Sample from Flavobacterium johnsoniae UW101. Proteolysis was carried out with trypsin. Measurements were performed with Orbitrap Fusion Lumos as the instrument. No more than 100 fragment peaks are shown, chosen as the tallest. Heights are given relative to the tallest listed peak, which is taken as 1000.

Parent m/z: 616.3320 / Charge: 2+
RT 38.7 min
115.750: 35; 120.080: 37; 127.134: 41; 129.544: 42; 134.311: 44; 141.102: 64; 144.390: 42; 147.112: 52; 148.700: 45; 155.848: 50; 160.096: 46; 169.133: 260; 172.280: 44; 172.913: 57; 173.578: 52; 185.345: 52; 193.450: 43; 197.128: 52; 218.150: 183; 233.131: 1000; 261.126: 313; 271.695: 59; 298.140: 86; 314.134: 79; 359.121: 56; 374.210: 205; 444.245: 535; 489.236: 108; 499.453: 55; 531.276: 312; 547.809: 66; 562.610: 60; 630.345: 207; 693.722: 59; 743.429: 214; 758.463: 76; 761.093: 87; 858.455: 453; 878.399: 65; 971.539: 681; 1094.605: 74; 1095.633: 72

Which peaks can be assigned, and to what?
147.112 y1, 197.128 b2-CH4SO, 218.150 y2, 233.131 a2, 261.126 b2, 298.140 PEA internal, 314.134 SPE internal, 374.210 b3, 444.245 y4, 489.236 b4, 531.276 y5, 630.345 y6, 743.429 y7, 858.455 y8, 971.539 y9

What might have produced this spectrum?
#1 M(+15.99)ILDIVSPEAK (prob. 99%)